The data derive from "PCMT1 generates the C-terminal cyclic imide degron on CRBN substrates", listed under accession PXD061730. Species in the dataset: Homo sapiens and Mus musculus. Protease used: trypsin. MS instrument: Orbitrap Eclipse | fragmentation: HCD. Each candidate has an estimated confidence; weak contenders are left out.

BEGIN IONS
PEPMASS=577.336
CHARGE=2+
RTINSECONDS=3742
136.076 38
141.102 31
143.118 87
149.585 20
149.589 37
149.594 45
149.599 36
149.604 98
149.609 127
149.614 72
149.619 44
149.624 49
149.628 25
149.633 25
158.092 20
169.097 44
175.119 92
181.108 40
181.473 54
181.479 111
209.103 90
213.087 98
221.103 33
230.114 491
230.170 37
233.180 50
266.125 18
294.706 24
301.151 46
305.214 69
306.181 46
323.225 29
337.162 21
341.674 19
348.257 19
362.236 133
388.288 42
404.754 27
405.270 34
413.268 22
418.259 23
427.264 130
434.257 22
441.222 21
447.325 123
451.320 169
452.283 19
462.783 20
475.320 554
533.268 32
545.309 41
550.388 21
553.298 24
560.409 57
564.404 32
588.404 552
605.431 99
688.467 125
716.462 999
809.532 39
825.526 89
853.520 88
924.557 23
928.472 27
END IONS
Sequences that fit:
#1 (tmtpro)-GIIQHAPN (good, 95%)
Modifications: a TMTpro tag on the N-terminus
Formula: C45[13C]7H85N13[15N]2O14
Monoisotopic mass: 1152.6576 Da
Species: Mus musculus
Measured neutral mass: 1152.657 Da
Specificity: one end was not made by the enzyme
Order not fixed by the main ion series: P7-N8
Peak assignments:
ion	m/z
b4	716.462
b2	475.320
b3	588.404
y2	230.114
b1	362.236
b5^2	427.264
a4	688.467
a2	447.325
y2-NH3	213.087
int. HA	209.103
a5	825.526
b5	853.520
intact tag	305.214
a3	560.409
y3	301.151
int. AP	169.097
int. HA-CO	181.108
int. AP-CO	141.102
b5-H2O^2	418.259
b6	924.557
int. QHA	337.162
b6^2	462.783
int. QH	266.125